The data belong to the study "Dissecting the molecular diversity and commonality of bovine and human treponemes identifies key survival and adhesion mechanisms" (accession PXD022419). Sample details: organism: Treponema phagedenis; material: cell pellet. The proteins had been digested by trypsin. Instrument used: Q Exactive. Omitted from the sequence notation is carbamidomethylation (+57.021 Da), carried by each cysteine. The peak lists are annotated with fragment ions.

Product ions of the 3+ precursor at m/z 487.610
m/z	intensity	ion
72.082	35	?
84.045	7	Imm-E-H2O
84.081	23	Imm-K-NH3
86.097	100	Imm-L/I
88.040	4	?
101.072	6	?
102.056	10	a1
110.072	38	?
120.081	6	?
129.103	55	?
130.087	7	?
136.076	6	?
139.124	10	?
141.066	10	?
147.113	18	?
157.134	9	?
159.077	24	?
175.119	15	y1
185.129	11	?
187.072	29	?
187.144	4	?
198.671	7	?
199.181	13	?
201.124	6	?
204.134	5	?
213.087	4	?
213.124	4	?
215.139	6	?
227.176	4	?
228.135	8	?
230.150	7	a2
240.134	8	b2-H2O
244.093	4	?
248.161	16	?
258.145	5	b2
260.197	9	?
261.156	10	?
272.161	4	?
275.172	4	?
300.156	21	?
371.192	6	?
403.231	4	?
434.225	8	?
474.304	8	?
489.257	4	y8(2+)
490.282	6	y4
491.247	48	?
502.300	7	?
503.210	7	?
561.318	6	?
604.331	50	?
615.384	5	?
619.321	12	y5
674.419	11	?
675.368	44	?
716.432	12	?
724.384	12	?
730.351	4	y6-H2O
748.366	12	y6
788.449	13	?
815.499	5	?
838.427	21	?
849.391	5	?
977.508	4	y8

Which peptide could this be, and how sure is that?
EKLITKEEAIMR
Assignment confidence: high, 98%
Further peaks fit a co-eluting peptide: GELALGGETK [z=2] - y1 147.113, b2 187.072, y2 248.161, b3 300.156, b4 371.192, y4 434.225, y5 491.247, y6 604.331, y7 675.368, y8 788.449